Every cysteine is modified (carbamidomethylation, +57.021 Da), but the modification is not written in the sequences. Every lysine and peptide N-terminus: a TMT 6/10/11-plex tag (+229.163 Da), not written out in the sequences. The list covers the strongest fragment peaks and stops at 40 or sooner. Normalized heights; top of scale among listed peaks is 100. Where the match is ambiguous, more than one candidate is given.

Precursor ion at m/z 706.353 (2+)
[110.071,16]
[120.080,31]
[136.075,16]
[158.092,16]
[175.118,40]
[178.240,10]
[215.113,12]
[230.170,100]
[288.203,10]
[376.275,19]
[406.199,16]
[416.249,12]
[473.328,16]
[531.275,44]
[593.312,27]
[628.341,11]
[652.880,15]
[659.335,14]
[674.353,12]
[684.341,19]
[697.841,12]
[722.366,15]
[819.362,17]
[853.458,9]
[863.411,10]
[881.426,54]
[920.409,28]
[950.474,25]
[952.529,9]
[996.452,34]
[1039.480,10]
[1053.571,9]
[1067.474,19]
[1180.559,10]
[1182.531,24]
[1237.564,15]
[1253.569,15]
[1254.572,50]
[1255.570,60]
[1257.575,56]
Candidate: WDQCTFLGR
Assignment confidence: 99%
Modified residues: only the fixed ones | Elemental formula: C60[13C]4H95N16[15N]O17S | Bonds covered: 8 of 8 | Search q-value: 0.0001 | Taxon: Felis catus | Observed mass: 1410.691 Da | Residues whose order the peaks leave open: none
Interpreted peaks: 230.170 is tag ion; 881.426 is y(7)+; 531.275 is b(2)+; 175.118 is y(1)+; 996.452 is y(8)+; 120.080 is immonium F; 920.409 is b(5)+; 1067.474 is b(6)+; 819.362 is b(4)+; 158.092 is y(1)-NH3+; 659.335 is b(3)+; 697.841 is precursor-NH3++; 215.113 is y(2)-NH3+; 416.249 is b(1)+; 863.411 is y(7)-H2O+; 1039.480 is a(6)+; 1180.559 is b(7)+

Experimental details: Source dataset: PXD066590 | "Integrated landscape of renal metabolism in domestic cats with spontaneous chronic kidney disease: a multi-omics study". Taxon: Felis catus. The study profiles metabolic reprogramming in the kidneys of domestic cats with spontaneous chronic kidney disease, comparing healthy controls, early-stage (IRIS 1/2) and late-stage (IRIS 3/4) CKD. Renal cortex and medulla proteomes were measured with TMT 6-plex multiplexing, with pooled reference channels in every set, alongside serum metabolomics and tissue RNA-seq. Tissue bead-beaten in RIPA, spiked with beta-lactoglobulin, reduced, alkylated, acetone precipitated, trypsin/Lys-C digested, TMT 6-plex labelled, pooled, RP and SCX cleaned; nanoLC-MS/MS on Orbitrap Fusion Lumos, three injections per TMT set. Recorded for this sample: material: kidney medulla. Protease for the digest: trypsin. Data were collected on Orbitrap Fusion Lumos.